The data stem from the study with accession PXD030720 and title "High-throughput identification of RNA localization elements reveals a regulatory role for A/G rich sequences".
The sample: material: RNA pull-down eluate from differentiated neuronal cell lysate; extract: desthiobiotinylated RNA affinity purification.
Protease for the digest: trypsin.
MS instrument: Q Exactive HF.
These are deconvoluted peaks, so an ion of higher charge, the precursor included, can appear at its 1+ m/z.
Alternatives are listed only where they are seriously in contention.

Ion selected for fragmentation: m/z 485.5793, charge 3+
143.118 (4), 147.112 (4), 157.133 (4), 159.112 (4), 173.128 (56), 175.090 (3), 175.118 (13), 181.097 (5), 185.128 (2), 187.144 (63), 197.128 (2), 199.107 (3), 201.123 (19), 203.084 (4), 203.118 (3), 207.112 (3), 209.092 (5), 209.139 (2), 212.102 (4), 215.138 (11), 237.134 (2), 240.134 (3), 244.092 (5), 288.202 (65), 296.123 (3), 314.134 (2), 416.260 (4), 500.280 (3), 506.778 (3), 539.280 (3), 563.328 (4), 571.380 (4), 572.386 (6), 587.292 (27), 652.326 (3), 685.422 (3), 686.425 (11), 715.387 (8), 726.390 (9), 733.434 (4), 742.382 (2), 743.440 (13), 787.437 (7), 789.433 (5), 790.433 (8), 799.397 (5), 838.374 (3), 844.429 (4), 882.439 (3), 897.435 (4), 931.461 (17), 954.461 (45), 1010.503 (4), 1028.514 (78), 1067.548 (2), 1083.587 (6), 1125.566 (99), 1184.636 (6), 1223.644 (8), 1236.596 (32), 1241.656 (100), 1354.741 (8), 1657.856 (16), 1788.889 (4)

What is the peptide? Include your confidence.
SLEPPSEKPWER (near certain, 99%)

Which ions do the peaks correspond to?
1125.566 [y9], 1028.514 [y8], 173.128 [a2], 1236.596 [y10-18], 587.292 [y4], 201.123 [b2], 931.461 [y7], 175.118 [y1], 715.387 [y5], 844.429 [y6], 1010.503 [y8-18], 296.123 [internal PSE-18], 539.280 [internal PPSEK], 314.134 [internal PSE]

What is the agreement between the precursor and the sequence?
Error in ppm: -2.8 (calculated m/z 485.5807).

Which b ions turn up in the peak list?
b2.

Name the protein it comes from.
Gem-associated protein 8 (Gemin8, Q8BHE1), residues 181 to 192.